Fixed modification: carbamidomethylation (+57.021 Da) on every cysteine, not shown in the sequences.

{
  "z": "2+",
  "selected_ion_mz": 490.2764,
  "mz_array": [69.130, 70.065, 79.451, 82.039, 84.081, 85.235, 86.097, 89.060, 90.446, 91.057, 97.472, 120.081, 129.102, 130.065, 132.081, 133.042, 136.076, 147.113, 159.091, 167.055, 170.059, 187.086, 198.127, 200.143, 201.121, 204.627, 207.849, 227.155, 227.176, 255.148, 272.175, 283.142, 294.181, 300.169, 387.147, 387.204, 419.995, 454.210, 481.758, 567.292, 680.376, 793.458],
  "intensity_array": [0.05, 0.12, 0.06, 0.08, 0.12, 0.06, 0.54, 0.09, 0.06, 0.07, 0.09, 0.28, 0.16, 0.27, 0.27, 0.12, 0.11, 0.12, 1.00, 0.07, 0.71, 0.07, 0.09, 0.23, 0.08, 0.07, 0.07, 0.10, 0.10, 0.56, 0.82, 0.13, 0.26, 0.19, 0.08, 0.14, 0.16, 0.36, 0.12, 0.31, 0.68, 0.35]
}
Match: WLLLCFK
Assignment confidence: confident
Alternatives: none in contention
Elemental formula: C49H74N10O9S; Share of listed intensity explained: 60%; Stretches of unproven order: none
Fragment ions: K-17 immonium = 84.081 | L/I immonium = 86.097 | F immonium = 120.081 | y1-18 = 129.102 | C(cam) immonium = 133.042 | y1 = 147.113 | W immonium = 159.091 | int LL = 227.176 | a2 = 272.175 | y2 = 294.181 | b2 = 300.169 | int LLC = 387.204 | y3 = 454.210 | parent-17(2+) = 481.758 | y4 = 567.292 | y5 = 680.376 | y6 = 793.458

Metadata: Source organism: Homo sapiens. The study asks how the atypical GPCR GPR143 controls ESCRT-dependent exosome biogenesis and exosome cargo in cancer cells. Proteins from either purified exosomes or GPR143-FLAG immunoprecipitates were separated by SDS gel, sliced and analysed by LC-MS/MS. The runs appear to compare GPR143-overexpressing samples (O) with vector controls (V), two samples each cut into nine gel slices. Measurements were performed with Q Exactive as the instrument.